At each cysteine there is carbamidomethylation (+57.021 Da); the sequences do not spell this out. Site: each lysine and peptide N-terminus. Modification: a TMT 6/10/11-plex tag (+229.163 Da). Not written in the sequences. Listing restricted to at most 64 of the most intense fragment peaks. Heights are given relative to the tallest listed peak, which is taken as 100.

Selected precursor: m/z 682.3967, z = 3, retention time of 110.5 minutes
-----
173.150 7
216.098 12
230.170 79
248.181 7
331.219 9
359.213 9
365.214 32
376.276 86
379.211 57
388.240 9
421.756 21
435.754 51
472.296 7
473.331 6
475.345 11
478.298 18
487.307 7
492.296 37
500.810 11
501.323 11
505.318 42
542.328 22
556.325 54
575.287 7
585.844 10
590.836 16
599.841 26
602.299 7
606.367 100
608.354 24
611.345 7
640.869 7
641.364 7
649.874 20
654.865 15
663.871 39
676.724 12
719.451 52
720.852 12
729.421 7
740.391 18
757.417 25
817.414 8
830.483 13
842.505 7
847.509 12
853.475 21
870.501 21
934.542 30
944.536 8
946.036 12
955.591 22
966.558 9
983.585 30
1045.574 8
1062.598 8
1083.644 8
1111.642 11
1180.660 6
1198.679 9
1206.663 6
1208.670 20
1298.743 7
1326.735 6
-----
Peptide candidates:
1. RNQELLQSQLTEK 0.99
Modifications: only the fixed ones; Mass error: +0.0 ppm; Explained intensity: 75%; Bond coverage: 9 of 12; Source protein: General vesicular transport factor p115 (USO1, O60763); Location: 744-756; Species: Homo sapiens; Neutral mass: 2044.168 Da
Ions assigned: y1+ = 376.276, y2+ = 505.318, y3+ = 606.367, y4+ = 719.451, y5+ = 847.509, y6+ = 934.542, y7+ = 1062.598, b4+ = 757.417, b4++ = 379.211, b5+ = 870.501, b5++ = 435.754, b6+ = 983.585, b6++ = 492.296, b7+ = 1111.642, b7++ = 556.325, b8+ = 1198.679, b8++ = 599.841, b9+ = 1326.735, b9++ = 663.871, y2-H2O+ = 487.307, y5-NH3+ = 830.483, y7-NH3+ = 1045.574, b3-NH3+ = 611.345, b4-NH3+ = 740.391, b5-NH3+ = 853.475, b6-NH3+ = 966.558, b8-H2O+ = 1180.660, b8-H2O++ = 590.836, b9-H2O++ = 654.865, a4+ = 729.421, a5+ = 842.505, a6+ = 955.591, a7+ = 1083.644, a9+ = 1298.743, precursor-NH3+++ = 676.724, internal QS = 216.098, tag ion = 230.170

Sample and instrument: Species: Homo sapiens. The sample: material: lung tissue; clinical group: never-smoker lung adenocarcinoma without EGFR or ALK alteration; extract: tryptic peptides, high-pH reversed-phase fraction, global proteome; fraction: 10. Protein digestion was performed with trypsin. Instrument: Q Exactive, HCD.